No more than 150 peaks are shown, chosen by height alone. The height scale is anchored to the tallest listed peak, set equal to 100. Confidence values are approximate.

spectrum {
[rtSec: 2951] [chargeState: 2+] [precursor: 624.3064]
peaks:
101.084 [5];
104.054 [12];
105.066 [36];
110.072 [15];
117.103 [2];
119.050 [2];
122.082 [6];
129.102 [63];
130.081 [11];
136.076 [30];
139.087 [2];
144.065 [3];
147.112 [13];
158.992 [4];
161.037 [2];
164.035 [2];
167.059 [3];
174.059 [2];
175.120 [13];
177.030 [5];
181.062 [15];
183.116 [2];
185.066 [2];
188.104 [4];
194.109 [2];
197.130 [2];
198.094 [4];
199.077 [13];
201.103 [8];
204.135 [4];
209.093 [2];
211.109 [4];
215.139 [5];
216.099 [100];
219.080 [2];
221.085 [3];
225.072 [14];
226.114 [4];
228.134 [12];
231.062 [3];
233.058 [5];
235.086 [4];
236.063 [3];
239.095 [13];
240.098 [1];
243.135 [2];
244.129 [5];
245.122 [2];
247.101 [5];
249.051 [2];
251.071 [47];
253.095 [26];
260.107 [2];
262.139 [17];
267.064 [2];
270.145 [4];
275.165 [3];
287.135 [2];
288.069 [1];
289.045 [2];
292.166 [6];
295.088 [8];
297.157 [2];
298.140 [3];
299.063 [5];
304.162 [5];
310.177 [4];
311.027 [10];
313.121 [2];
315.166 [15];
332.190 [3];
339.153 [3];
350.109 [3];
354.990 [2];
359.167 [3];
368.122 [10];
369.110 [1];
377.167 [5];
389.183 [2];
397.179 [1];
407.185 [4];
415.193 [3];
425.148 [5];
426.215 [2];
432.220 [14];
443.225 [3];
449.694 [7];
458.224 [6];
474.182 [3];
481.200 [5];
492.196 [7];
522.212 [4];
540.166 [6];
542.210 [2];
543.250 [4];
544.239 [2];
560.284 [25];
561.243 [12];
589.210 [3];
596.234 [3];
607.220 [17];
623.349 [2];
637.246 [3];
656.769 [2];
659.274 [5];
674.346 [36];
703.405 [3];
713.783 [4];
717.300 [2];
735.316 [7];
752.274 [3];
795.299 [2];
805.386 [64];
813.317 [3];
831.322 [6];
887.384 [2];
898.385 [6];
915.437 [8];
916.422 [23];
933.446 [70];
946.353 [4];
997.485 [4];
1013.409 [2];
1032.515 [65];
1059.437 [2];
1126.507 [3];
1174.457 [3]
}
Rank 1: SQVQMLEQER, 99%
Molecular formula: C50H86N16O19S
Mass error: +0.5 ppm
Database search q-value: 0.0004
Protein match: Uncharacterized protein (GSPATT00010783001, A0CUZ8)
Species: Paramecium tetraurelia
Precursor neutral mass: 1246.598 Da
Fragment ions: 175.120 -> y1 +R, 304.162 -> y2 +E, 432.220 -> y3 +Q, 674.346 -> y5 +LE, 805.386 -> y6 +M, 933.446 -> y7 +Q, 1032.515 -> y8 +V, 216.099 -> b2 +SQ, 315.166 -> b3 +V, 443.225 -> b4 +Q, 287.135 -> y2-NH3, 415.193 -> y3-NH3, 543.250 -> y4-H2O, 544.239 -> y4-NH3, 915.437 -> y7-H2O, 916.422 -> y7-NH3, 458.224 -> y7-H2O++, 297.157 -> b3-H2O, 298.140 -> b3-NH3, 188.104 -> a2, 215.139 -> int(LE-CO), 228.134 -> int(QV), 243.135 -> int(LE), 260.107 -> int(QM), 104.054 -> Imm-M

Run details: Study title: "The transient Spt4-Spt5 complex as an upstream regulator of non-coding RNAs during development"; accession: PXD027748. The sample material stems from Paramecium tetraurelia. The peptides come from proteins digested with trypsin. Spectra from Q Exactive.